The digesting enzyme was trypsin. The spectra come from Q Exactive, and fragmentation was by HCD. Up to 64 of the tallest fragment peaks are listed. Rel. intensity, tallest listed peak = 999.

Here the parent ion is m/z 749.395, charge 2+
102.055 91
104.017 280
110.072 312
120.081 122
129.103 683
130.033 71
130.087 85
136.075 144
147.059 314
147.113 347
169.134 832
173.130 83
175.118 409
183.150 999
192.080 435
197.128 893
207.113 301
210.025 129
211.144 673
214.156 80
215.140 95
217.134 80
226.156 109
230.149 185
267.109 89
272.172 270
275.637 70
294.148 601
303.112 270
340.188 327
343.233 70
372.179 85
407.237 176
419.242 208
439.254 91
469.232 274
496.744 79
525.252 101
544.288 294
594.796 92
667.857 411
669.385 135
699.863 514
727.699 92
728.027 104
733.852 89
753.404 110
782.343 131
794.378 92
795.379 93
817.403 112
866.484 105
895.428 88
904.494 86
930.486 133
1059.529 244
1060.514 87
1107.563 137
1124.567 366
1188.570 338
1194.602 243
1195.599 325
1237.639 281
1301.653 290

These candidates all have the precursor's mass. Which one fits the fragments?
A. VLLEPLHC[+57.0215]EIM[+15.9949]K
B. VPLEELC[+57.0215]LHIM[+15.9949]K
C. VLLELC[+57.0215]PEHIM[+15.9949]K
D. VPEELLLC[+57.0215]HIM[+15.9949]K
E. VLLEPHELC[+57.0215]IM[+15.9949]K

B, namely VPLEELC[+57.0215]LHIM[+15.9949]K.

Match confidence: 99%
Peak annotations: Imm-E at 102.055, Imm-H at 110.072, y1-H2O at 129.103, y1-NH3 at 130.087, y1 at 147.113, a2 at 169.134, b2 at 197.128, y2-CH4SO at 230.149, y2 at 294.148, int. PLE at 340.188, y3-CH4SO at 343.233, int. LEE at 372.179, b4 at 439.254, y4 at 544.288, y9++ at 594.796, y11-CH4SO++ at 667.857, y11++ at 699.863, y6-CH4SO at 753.404, y6 at 817.403, y7-CH4SO at 866.484, y7 at 930.486, y8 at 1059.529, y9-CH4SO at 1124.567, y9 at 1188.570, y10 at 1301.653